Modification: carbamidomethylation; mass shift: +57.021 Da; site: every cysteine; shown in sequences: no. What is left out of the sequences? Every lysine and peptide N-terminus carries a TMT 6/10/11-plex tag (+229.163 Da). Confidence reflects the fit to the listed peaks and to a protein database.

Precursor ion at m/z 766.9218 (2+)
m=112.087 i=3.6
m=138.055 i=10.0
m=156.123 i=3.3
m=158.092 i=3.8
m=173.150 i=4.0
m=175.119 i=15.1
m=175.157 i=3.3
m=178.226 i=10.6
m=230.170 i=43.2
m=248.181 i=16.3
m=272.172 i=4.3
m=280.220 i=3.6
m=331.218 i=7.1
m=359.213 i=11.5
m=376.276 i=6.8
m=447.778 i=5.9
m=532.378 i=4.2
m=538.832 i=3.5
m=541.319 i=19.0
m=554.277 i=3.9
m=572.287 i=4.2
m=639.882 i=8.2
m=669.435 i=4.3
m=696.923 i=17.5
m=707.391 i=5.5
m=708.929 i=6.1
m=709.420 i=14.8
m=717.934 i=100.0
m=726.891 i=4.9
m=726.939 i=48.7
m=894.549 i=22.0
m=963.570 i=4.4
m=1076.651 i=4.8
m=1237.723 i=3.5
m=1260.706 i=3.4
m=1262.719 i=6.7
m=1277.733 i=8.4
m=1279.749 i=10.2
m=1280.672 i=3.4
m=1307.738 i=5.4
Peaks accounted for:
| m/z | ion |
|---|---|
| 175.119 | y1 |
| 532.378 | y2 |
| 669.435 | y3 |
| 894.549 | y5 |
| 447.778 | y5++ |
| 359.213 | b1 |
| 158.092 | y1-NH3 |
| 963.570 | y6-H3PO4 |
| 1076.651 | y7-H3PO4 |
| 538.832 | y7-H3PO4++ |
| 541.319 | b3-H3PO4 |
| 331.218 | a1 |
| 717.934 | precursor-H3PO4++ |
| 112.087 | R-NH3 immonium |
| 230.170 | cleaved tag |
Proposed sequence: ELS(ph)PQHKR
Estimated confidence: almost certain, 99%
Runners-up: none found
Mods: phosphorylation on S3
Error: +0.8 ppm
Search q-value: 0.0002
Precursor neutral mass: 1531.829 Da
Residues the ladder does not order: L2-S3, P4-Q5

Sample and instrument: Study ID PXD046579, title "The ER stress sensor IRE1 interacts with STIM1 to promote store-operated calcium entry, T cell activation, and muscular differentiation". The sample under study is from Mus musculus. Sample details: strain: mouse embryonic fibroblasts; material: cells; medium: 25 mM glucose medium; extract: Fe-NTA phosphopeptide enrichment; mixed genotypes: IRE1 knockout and IRE1 knockout with IRE1-HA re-expression. The enzyme used for digestion was trypsin. Note that the data were acquired on Orbitrap Fusion Lumos with HCD fragmentation.